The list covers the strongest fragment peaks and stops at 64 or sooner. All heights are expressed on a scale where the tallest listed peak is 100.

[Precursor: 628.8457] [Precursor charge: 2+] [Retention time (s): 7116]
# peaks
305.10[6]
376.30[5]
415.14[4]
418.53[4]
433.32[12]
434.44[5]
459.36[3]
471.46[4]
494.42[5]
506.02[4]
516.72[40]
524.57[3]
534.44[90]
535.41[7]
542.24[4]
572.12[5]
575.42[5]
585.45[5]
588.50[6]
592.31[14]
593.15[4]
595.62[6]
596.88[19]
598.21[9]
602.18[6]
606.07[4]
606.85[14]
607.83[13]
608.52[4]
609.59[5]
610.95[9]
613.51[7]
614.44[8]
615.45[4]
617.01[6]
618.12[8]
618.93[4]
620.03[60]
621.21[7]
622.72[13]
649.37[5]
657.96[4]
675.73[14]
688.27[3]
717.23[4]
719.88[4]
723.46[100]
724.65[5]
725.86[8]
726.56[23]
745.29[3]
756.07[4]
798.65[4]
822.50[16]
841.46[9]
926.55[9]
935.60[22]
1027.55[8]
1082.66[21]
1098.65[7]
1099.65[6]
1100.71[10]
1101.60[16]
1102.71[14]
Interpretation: (+229.16)-TYNDVLFR
Assignment confidence: 99%
PTMs: a TMT 6/10/11-plex tag on the N-terminus | Calculated monoisotopic mass: 1255.6764 Da | Precursor mass error: +0.4 ppm | Share of listed intensity explained: 45% | Cleavages seen: 7 of 7 | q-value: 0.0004 | Protein's organism: Mus musculus | Observed mass: 1255.677 Da
Ions assigned: 494.42: b2, 534.44: y4, 535.41: y4 isotope, 608.52: b3, 620.03: p-H2O(2+), 649.37: y5, 723.46: b4, 724.65: b4 isotope, 822.50: b5, 926.55: y7, 935.60: b6, 1082.66: b7

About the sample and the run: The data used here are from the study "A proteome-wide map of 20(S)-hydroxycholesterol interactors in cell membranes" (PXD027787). The sample derives from Mus musculus. Conditions of this sample: strain: NIH3T3; material: cell lysate; extract: biotinylated 20(S)-hydroxycholesterol probe pulldown; method: TMT10plex labelling, real-time search. Peptides were generated by digestion with trypsin. Fragmentation type: CID. Fragments were measured at unit resolution, so match them within 0.5 m/z.